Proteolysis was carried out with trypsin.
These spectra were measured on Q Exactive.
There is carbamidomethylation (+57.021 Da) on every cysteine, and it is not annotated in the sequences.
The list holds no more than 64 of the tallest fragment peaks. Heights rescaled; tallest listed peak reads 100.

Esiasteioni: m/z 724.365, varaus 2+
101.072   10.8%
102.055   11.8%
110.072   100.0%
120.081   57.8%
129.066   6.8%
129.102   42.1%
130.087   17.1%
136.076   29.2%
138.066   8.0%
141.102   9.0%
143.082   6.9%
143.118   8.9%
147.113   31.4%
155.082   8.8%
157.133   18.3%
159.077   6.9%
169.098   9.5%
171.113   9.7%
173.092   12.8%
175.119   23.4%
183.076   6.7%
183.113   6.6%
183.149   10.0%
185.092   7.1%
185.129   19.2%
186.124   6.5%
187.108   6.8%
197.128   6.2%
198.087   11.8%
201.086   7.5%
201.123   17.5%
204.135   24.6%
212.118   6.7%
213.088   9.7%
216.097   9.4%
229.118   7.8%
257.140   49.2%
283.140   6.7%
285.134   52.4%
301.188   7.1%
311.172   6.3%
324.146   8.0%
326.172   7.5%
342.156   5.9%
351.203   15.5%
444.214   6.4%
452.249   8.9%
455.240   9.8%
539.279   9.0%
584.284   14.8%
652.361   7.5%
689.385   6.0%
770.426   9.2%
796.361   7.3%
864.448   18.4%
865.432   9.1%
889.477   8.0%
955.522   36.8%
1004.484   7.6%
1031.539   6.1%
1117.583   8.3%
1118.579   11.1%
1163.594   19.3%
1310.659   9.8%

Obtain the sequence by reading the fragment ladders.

The 2+ precursor at m/z 724.365 corresponds to a neutral mass of 1446.715 Da.

y series, C-terminal end first, starting from the mass of water plus a proton (19.018):
y1 147.113: +128.095 = K
y2 204.135: +57.022 = G
y3 351.203: +147.068 = F
y4 452.249: +101.046 = T
y5 539.279: +87.030 = S
y6 652.361: +113.082 = L/I
y8 864.448: +212.087 = a gap that may be D + P (this step gives no order)
y? 1163.594: +299.146 = a gap that may be L/I + W (this step gives no order)
y? 1310.659: +147.065 = F
Step from the last y ion to MH+: 137.06 = H

b-ion ladder, read starting at the N-terminus, from a single proton (1.007):
b2 285.134: +284.127 = a gap that may be F + H (this step gives no order)
b3 342.156: +57.022 = G
b4 455.240: +113.084 = L/I
b5 584.284: +129.044 = E
b7 796.361: +212.077 = a gap that may be D + P (this step gives no order)

What the steps support is HFGLE[212.077 Da]LSTFGK; they leave the rest open. Mass does not tell L from I, so L stands for either.

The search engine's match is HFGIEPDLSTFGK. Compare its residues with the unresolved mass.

212.077 Da is PD, whose residues add up to 212.080.
The peptide's calculated mass is 1446.714 Da.

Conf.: high
Assignments: 110.07: H immonium, 120.08: F immonium, 285.13: b2, 257.14: a2, 129.10: y1-H2O, 147.11: y1, 204.14: y2, 1163.59: y11, 864.45: y8, 201.12: LS internal, 130.09: y1-NH3, 351.20: y3, 584.28: b5, 102.06: E immonium, 1310.66: y12, 455.24: b4, 213.09: PD internal, 171.11: GI internal, 539.28: y5, 452.25: y4, 143.12: GI-CO internal, 324.15: b3-H2O, 229.12: DL internal, 326.17: PDL internal, 652.36: y6, 796.36: b7, 185.09: PD-CO internal, 187.11: y2-NH3, 183.11: LS-H2O internal, 186.12: y2-H2O, 342.16: b3